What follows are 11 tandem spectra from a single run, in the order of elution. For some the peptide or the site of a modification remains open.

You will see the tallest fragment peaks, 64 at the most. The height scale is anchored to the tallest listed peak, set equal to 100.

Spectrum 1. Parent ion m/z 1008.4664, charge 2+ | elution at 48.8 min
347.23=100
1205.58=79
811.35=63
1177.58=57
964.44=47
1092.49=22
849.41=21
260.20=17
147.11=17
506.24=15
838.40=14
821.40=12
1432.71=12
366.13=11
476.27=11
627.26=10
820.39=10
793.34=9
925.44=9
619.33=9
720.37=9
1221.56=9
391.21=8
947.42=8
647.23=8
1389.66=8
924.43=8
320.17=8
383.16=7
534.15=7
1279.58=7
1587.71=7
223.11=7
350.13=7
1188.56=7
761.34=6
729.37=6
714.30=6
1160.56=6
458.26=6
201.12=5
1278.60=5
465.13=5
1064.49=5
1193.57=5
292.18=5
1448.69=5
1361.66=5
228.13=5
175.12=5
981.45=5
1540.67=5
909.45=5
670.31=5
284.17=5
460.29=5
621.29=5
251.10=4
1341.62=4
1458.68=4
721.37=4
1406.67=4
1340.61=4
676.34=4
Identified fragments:
147.11 → y1 +K
260.20 → y2 +L
347.23 → y3 +S
476.27 → y4 +E
627.26 → y5 +C[+47.9847]
714.30 → y6 +S
811.35 → y7 +P
924.43 → y8 +L
320.17 → b2 +RY
391.21 → b3 +A
506.24 → b4 +D
619.33 → b5 +L
720.37 → b6 +T
849.41 → b7 +E
964.44 → b8 +D
1092.49 → b9 +Q
1205.58 → b10 +L
1389.66 → b12 +PS
1540.67 → b13 +C[+47.9847]
458.26 → y4-H2O
793.34 → y7-H2O
947.42 → b8-NH3
1188.56 → b10-NH3
292.18 → a2
1177.58 → a10
1361.66 → a12
201.12 → internal SL
350.13 → internal YAD
465.13 → internal PSC[+47.9847]E
925.44 → y8 isotope
Likeliest peptide: RYADLTEDQLPSC[+47.9847]ESLK (confidence 90%)
Calculated mass: 2014.9154 Da; Neutral mass: 2014.918 Da

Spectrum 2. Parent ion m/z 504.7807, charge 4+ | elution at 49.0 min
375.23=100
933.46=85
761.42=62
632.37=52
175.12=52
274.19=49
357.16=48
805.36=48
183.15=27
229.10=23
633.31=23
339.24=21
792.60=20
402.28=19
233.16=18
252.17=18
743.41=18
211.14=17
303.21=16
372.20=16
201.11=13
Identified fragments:
303.21 → y2 +RK
402.28 → y3 +V
252.17 → y4(2+) +T
632.37 → y5 +E
761.42 → y6 +E
933.46 → y8 +GD
339.24 → b3 +KPI
743.41 → y6-H2O
372.20 → y6-H2O(2+)
274.19 → b5-NH3(2+)
183.15 → internal PI-CO
201.11 → internal PM-CO
211.14 → internal PI
229.10 → internal PM
357.16 → internal PMQ
Likeliest peptide: KPIKPMQFLGDEETVRK (confidence 90%)
Calculated mass: 2015.0874 Da; Neutral mass: 2015.094 Da

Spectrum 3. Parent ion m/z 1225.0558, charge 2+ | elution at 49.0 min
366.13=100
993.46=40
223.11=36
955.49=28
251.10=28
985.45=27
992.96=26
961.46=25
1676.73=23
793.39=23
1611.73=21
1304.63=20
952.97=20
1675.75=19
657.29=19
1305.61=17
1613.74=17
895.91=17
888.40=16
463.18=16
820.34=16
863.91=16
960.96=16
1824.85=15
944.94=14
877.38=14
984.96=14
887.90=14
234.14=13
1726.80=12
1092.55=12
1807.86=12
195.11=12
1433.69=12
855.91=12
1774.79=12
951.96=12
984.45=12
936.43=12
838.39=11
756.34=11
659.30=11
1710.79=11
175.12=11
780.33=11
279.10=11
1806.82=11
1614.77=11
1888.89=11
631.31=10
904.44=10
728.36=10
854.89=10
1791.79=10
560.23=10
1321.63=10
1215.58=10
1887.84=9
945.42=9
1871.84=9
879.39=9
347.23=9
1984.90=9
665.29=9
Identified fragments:
234.14 → y2 +SK
347.23 → y3 +I
955.49 → y8
1092.55 → y9 +H
1304.63 → y11 +PD
1433.69 → y12 +E
1774.79 → y15 +PPM[+15.9949]
887.90 → y15(2+)
1871.84 → y16 +P
936.43 → y16(2+)
1984.90 → y17 +P[+15.9949]
992.96 → y17(2+)
251.10 → b2 +SY
366.13 → b3 +D
855.91 → y15-CH4SO(2+)
879.39 → y15-NH3(2+)
1807.86 → y16-CH4SO
904.44 → y16-CH4SO(2+)
960.96 → y17-CH4SO(2+)
984.45 → y17-NH3(2+)
560.23 → b5-H2O
657.29 → b6-H2O
223.11 → a2
665.29 → internal PPPM[+15.9949]EP
888.40 → y15(2+) isotope
961.46 → y17-CH4SO(2+) isotope
Likeliest peptide: SYDVP[+15.9949]PPPM[+15.9949]EPDHPFYSNISK (confidence 65%); something unlisted (confidence 35%)
Neutral mass: 2448.097 Da

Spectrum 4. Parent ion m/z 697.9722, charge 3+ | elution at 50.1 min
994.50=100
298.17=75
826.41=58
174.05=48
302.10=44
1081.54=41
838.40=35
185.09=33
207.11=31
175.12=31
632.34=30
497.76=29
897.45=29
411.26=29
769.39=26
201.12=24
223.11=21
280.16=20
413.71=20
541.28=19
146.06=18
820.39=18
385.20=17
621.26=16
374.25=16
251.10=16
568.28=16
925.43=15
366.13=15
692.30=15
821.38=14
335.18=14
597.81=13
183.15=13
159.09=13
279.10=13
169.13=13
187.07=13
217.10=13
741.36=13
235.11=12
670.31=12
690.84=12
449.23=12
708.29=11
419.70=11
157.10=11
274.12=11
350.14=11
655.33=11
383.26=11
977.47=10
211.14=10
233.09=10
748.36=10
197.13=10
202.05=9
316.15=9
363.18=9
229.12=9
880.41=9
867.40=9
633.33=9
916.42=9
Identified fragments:
175.12 → y1 +R
374.25 → y3 +AK
632.34 → y5 +EE
769.39 → y6 +H
385.20 → y6(2+)
826.41 → y7 +G
413.71 → y7(2+)
897.45 → y8 +A
449.23 → y8(2+)
994.50 → y9 +P
497.76 → y9(2+)
1081.54 → y10 +S
541.28 → y10(2+)
597.81 → y11(2+) +L
655.33 → y12(2+) +D
690.84 → y13(2+) +A
748.36 → y14(2+) +D
880.41 → y8-NH3
977.47 → y9-NH3
821.38 → y15-NH3(2+)
692.30 → prec-NH3(3+)
157.10 → internal SP-CO
185.09 → internal SP
187.07 → internal DA
201.12 → internal LS
229.12 → internal DL
251.10 → internal YD-CO
279.10 → internal YD
280.16 → internal LSP-H2O
298.17 → internal LSP
302.10 → internal DAD
316.15 → internal DLS
363.18 → internal PAGH
621.26 → internal PAGHEE
159.09 → Imm-W
Likeliest peptide: SC[+57.0215]WYDADLSPAGHEEAKR (confidence 98%)
Calculated mass: 2090.9116 Da; Neutral mass: 2090.895 Da

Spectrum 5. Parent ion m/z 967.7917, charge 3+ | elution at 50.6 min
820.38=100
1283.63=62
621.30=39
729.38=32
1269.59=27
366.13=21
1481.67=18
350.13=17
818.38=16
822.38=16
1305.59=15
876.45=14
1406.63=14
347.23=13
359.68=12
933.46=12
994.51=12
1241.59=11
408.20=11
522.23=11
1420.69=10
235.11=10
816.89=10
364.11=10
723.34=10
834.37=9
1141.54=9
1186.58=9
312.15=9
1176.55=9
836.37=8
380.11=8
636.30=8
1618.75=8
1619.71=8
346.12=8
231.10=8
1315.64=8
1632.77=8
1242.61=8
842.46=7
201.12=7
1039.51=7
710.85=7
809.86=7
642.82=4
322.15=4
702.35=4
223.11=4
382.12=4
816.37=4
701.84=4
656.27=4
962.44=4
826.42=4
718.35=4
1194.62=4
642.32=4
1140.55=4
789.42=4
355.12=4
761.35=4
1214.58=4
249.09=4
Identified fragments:
789.42 → y6
876.45 → y7 +S
1039.51 → y8 +Y
1186.58 → y9 +F
1283.63 → y10 +P
642.32 → y10(2+)
1420.69 → y11 +H
710.85 → y11(2+)
1632.77 → y13 +PD
816.89 → y13(2+)
522.23 → b4
621.30 → b5 +V
718.35 → b6 +P
359.68 → b6(2+)
408.20 → b7(2+) +P
1140.55 → b10 +PPM
1269.59 → b11 +E
1481.67 → b13 +PD
809.86 → b14(2+) +H
701.84 → y11-H2O(2+)
1241.59 → a11
312.15 → internal DVP
366.13 → internal SYD
642.82 → y10(2+) isotope
702.35 → y11-H2O(2+) isotope
Likeliest peptide: RSYDVPPPPMEPDHPFYSNISK[+57.0215]DR (confidence 60%); RSYDVPPPPMEPDHPFYSNISKD[+57.0215]R (confidence 10%); something unlisted (confidence 30%)
Localization is not certain.
Neutral mass: 2900.353 Da

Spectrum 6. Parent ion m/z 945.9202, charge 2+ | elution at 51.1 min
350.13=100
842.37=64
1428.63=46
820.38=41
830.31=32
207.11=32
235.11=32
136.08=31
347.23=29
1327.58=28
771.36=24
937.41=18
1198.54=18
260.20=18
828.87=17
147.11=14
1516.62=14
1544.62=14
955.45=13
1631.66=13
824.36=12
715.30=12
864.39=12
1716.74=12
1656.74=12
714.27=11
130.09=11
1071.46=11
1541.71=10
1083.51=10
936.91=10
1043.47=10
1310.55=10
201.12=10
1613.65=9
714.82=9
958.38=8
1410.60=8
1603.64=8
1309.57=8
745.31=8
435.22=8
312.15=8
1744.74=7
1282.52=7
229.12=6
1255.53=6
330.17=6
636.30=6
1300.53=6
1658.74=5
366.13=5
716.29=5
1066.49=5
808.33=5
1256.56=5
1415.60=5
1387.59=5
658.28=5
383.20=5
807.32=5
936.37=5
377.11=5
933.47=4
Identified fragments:
147.11 → y1 +K
260.20 → y2 +L
347.23 → y3 +S
636.30 → y5 +C[+57.0215]E
820.38 → y7 +PS
933.47 → y8 +L
1198.54 → y10 +D[+21.9819]Q
1327.58 → y11 +E
1428.63 → y12 +T
714.82 → y12(2+)
1541.71 → y13 +L
771.36 → y13(2+)
1656.74 → y14 +D
828.87 → y14(2+)
864.39 → y15(2+) +A
235.11 → b2 +YA
350.13 → b3 +D
830.31 → b7
958.38 → b8 +Q
1071.46 → b9 +L
1255.53 → b11 +PS
1544.62 → b13 +C[+57.0215]E
1631.66 → b14 +S
1744.74 → b15 +L
130.09 → y1-NH3
1309.57 → y11-H2O
1310.55 → y11-NH3
1613.65 → b14-H2O
207.11 → a2
1043.47 → a9
1516.62 → a13
1603.64 → a14
1716.74 → a15
936.91 → prec-H2O(2+)
937.41 → prec-NH3(2+)
201.12 → internal SL
229.12 → internal DL
312.15 → internal DLT-H2O
330.17 → internal DLT
377.11 → internal SC[+57.0215]E
136.08 → Imm-Y
Likeliest peptide: YADLTEDQLPSC[+57.0215]ESLK with a sodium ion in place of a proton (+21.982 Da) (unlocalised) (confidence 90%)
Neutral mass: 1889.826 Da

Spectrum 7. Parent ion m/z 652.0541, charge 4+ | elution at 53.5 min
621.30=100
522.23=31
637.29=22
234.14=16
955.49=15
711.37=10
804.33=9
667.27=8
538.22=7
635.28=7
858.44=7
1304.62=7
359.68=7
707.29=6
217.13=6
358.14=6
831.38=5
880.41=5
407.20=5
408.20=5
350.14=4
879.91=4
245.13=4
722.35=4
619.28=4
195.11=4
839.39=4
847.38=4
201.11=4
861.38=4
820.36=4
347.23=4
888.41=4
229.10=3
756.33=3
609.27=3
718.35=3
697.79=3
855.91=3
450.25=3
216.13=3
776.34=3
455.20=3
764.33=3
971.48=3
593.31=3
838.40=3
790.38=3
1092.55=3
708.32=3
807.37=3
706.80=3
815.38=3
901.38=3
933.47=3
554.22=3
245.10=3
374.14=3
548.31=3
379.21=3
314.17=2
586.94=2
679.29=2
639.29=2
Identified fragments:
234.14 → y2 +SK
347.23 → y3 +I
548.31 → y5 +SN
711.37 → y6 +Y
858.44 → y7 +F
955.49 → y8 +P
1092.55 → y9 +H
1304.62 → y11 +PD
847.38 → y14(2+) +P[+15.9949]M[+15.9949]E
407.20 → b3 +RSY
522.23 → b4 +D
621.30 → b5 +V
718.35 → b6 +P
359.68 → b6(2+)
820.36 → b21(3+)
216.13 → y2-H2O
708.32 → y12-H2O(2+)
815.38 → y14-CH4SO(2+)
379.21 → a3
195.11 → internal PP
217.13 → internal PF-CO
245.13 → internal PF
350.14 → internal PDH
358.14 → internal PP[+15.9949]M[+15.9949]
374.14 → internal M[+15.9949]EP
455.20 → internal PPP[+15.9949]M[+15.9949]
609.27 → internal PFYSN
722.35 → internal PFYSNI
Likeliest peptide: RSYDVPPPP[+15.9949]M[+15.9949]EPDHPFYSNISK (confidence 45%); RSYDVPPP[+15.9949]PM[+15.9949]EPDHPFYSNISK (confidence 15%); RSYDVPP[+15.9949]PPM[+15.9949]EPDHPFYSNISK (confidence 5%); something unlisted (confidence 35%)
Localization is not certain.
Neutral mass: 2604.187 Da

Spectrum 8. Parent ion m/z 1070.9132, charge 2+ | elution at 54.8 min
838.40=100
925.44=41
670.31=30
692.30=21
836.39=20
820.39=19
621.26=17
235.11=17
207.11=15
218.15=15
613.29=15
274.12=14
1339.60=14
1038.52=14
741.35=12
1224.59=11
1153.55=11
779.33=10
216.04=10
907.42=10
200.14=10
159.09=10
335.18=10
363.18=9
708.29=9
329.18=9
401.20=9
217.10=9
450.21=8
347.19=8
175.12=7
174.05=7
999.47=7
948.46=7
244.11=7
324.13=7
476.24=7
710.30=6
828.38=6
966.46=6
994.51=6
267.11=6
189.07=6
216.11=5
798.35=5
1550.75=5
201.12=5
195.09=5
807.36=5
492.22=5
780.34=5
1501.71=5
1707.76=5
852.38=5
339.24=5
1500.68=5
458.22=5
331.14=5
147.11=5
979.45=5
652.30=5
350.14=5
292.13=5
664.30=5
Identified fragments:
147.11 → y1 +K
218.15 → y2 +A
347.19 → y3 +E
476.24 → y4 +E
613.29 → y5 +H
670.31 → y6 +G
741.35 → y7 +A
838.40 → y8 +P
925.44 → y9 +S
1038.52 → y10 +L
1153.55 → y11 +D
1224.59 → y12 +A
1339.60 → y13 +D
200.14 → y2-H2O
201.12 → y2-NH3
329.18 → y3-H2O
458.22 → y4-H2O
652.30 → y6-H2O
820.39 → y8-H2O
907.42 → y9-H2O
217.10 → b2-H3PO4
274.12 → b3-H3PO4
195.09 → internal GH
216.11 → internal GW-CO
244.11 → internal GW
267.11 → internal HE
324.13 → internal GHE
363.18 → internal PAGH
492.22 → internal PAGHE
621.26 → internal PAGHEE
159.09 → Imm-W
216.04 → Imm-Y(ph)
Likeliest peptide: FS[+79.9663]GWY[+79.9663]DADLSPAGHEEAK via the M+1 peak (confidence 99%)
Calculated mass: 2138.8024 Da; Neutral mass: 2139.812 Da (M+1 peak)

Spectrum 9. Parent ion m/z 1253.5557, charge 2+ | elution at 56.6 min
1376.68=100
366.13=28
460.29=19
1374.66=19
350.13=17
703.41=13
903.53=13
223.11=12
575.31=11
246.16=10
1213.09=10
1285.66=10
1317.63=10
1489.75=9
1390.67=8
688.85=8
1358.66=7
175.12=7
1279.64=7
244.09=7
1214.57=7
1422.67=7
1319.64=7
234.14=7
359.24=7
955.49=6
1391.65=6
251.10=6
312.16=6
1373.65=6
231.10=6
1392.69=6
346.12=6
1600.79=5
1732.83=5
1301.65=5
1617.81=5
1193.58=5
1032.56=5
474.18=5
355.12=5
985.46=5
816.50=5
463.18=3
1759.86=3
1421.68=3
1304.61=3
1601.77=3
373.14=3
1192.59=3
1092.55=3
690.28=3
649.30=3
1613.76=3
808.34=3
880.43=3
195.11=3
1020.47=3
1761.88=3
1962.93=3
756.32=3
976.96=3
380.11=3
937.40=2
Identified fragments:
175.12 → y1 +R
246.16 → y2 +A
359.24 → y3 +I
460.29 → y4 +T
575.31 → y5 +D
703.41 → y6 +K
816.50 → y7 +L
903.53 → y8 +S
1032.56 → y9 +E
1192.59 → y10 +C[+57.0215]
1279.64 → y11 +S
1376.68 → y12 +P
688.85 → y12(2+)
1489.75 → y13 +L
1617.81 → y14 +Q
1732.83 → y15 +D
350.13 → b3 +YAD
1358.66 → y12-H2O
1600.79 → y14-NH3
244.09 → internal DQ
355.12 → internal EDQ-H2O
373.14 → internal EDQ
Likeliest peptide: YADLT[+79.9663]EDQLPSC[+57.0215]ESLKDTIAR via the M+1 peak (confidence 98%)
Calculated mass: 2504.1142 Da; Neutral mass: 2505.097 Da (M+1 peak)

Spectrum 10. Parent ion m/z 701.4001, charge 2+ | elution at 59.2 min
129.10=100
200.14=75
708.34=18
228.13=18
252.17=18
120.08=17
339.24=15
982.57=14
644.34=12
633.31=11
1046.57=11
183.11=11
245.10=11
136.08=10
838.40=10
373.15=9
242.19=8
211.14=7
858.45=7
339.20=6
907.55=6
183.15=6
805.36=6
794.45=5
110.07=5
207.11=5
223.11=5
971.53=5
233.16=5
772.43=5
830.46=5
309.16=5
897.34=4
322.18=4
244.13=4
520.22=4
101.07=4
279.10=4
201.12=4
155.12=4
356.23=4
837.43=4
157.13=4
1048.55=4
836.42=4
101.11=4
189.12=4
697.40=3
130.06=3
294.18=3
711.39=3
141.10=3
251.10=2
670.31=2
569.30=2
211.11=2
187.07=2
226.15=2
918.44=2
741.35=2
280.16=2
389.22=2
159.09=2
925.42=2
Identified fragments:
189.12 → y2 +LG
708.34 → y6
836.42 → y7 +K
1046.57 → y9 +PI
228.13 → b2 +NL
356.23 → b3 +K
644.34 → y6-CH4SO
772.43 → y7-CH4SO
982.57 → y9-CH4SO
211.11 → b2-NH3
339.20 → b3-NH3
200.14 → a2
339.24 → internal LKP
373.15 → internal PM[+15.9949]Q
389.22 → internal QFL
520.22 → internal PM[+15.9949]QF
711.39 → internal PIKPM[+15.9949]Q
101.07 → Imm-Q
101.11 → Imm-K
120.08 → Imm-F
837.43 → y7 isotope
Likeliest peptide: NLKPIKPM[+15.9949]QFLG (confidence 50%); something unlisted (confidence 50%)
Neutral mass: 1400.786 Da

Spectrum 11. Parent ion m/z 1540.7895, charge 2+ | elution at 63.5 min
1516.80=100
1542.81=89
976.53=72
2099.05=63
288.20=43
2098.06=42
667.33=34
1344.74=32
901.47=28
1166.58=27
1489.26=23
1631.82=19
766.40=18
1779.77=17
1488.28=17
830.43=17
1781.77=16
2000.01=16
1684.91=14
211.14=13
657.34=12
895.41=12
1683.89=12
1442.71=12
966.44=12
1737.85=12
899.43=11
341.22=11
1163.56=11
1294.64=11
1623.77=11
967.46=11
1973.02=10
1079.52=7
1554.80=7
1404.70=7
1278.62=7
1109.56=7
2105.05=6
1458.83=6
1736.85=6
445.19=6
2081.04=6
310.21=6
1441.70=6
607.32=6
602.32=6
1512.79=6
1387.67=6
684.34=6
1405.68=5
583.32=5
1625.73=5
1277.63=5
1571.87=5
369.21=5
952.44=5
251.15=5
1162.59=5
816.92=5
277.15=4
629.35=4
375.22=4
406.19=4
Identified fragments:
375.22 → y3 +LDK
667.33 → y5 +YE
766.40 → y6 +V
976.53 → y8 +PI
1344.74 → y12
1571.87 → y14 +NL
251.15 → b2 +HL
895.41 → b8
966.44 → b9 +A
1079.52 → b10 +I
1623.77 → b14
1736.85 → b15 +L
2105.05 → b19
310.21 → internal PIV
341.22 → internal LNL
369.21 → internal LPTG
406.19 → internal YEL
602.32 → internal PIVYE
1737.85 → b15 isotope
Likeliest peptide: HLEGLSEEAIM[+57.0215]ELNLPTGIPIVYELDK (confidence 35%); something unlisted (confidence 65%)
Neutral mass: 3079.564 Da

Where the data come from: Sampled organism(s): Homo sapiens. PGAM1 immunoprecipitated from A549 cells, SDS-PAGE, in-gel reduction, alkylation and trypsin/chymotrypsin digestion; nano-LC C18 (Easy-nLC 1200) on Q Exactive, positive mode, data-dependent HCD, m/z 300-1800. The sample: strain: A549; material: cells; extract: PGAM1 immunoprecipitate, in-gel digest. Digested with trypsin. The mass spectrometer used was Q Exactive HF, with HCD as the fragmentation method.